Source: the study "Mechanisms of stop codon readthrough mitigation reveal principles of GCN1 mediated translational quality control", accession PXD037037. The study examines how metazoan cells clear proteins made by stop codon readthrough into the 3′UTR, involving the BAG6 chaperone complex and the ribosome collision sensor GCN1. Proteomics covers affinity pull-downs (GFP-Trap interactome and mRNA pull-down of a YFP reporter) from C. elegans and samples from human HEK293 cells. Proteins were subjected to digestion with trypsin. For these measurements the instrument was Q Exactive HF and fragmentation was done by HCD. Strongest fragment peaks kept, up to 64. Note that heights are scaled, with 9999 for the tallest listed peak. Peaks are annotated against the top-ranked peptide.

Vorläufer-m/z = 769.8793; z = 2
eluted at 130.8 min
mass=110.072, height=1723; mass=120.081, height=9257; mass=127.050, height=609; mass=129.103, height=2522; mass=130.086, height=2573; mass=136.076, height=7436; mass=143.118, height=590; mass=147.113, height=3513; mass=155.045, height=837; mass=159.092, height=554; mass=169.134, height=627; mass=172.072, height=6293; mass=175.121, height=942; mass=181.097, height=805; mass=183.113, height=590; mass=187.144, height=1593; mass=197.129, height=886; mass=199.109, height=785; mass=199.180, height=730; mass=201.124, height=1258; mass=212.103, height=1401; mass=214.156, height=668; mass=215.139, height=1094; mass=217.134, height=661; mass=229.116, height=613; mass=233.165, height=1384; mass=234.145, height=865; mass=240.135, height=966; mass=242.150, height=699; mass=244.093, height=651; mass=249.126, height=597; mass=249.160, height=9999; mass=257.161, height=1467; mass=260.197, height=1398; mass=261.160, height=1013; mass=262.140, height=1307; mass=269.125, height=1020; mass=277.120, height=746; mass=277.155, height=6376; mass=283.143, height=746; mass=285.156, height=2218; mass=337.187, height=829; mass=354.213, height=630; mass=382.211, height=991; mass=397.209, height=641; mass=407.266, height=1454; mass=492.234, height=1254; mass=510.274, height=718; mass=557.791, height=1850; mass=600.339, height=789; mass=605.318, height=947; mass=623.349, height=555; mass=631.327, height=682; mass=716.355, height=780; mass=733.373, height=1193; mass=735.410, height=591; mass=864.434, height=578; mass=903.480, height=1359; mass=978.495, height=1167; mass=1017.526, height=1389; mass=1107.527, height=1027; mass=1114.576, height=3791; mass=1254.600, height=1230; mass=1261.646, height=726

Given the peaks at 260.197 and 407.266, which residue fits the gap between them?
With a residue mass of 147.068, phenylalanine (F) matches the gap of 147.069.

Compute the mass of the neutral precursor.
The expression (m/z − 1.00728) × 2 evaluates to 1537.744 Da.

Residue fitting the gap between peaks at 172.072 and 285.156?
Peak-to-peak difference 113.084; matches leucine or isoleucine (L/I), residue mass 113.084.

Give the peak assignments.
y1+	147.113
y2+	260.197
y3+	407.266
y6+	735.410
y8+	978.495
y9+	1107.527
y10+	1254.600
b2+	172.072
b3+	285.156
y1-H2O+	129.103
y1-NH3+	130.086
b2-NH3+	155.045
a3+	257.161
immonium F	120.081

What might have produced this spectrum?
  GNIFENEDNVFLK | 0.99